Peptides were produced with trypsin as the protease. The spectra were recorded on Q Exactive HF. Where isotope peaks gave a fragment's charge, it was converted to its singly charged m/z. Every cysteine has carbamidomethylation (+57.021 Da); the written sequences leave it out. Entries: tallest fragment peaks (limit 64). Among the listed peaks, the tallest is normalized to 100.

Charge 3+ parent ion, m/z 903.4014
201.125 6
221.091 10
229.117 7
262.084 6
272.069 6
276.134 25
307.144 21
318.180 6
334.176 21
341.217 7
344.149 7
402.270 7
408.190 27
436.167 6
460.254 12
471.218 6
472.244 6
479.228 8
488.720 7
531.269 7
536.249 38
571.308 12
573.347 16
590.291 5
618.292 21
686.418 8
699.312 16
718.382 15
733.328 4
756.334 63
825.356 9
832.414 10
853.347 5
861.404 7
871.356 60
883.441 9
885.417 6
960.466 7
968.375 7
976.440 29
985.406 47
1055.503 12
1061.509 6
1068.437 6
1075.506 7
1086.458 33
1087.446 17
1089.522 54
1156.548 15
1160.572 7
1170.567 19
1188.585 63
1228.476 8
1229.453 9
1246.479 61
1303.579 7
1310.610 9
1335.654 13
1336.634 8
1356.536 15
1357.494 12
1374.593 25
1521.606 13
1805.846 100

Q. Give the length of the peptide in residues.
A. Number of residues: 23.

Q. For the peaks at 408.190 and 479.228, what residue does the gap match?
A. It works out to 71.038, which fits alanine (A) (residue mass 71.037).

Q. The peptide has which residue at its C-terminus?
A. K (lysine).

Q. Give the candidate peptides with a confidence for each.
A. IDQNFKDDLVFQCTNNGYGATCK [good]

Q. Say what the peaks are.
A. 201.125: a2, 229.117: b2, 307.144: y2, 408.190: y3, 436.167: internal FQC, 471.218: b4, 479.228: y4, 488.720: b8^2, 536.249: y5, 590.291: a5, 618.292: b5, 699.312: y6, 756.334: y7, 853.347: y8-17, 861.404: b7, 976.440: b8, 1068.437: y10-17, 1089.522: b9, 1170.567: b10-18, 1188.585: b10, 1228.476: y11-17, 1335.654: b11, 1356.536: y12-17

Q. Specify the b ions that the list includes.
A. b2, b4, b5, b7, b8, b9, b10 and b11.

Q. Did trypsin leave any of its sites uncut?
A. The sequence shows 1: after K6.

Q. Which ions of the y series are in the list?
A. y2, y3, y4, y5, y6 and y7.

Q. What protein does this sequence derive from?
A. Secretory phospholipase A2 (SMACR_09519, A0A8S8ZV95), residues 108 to 130.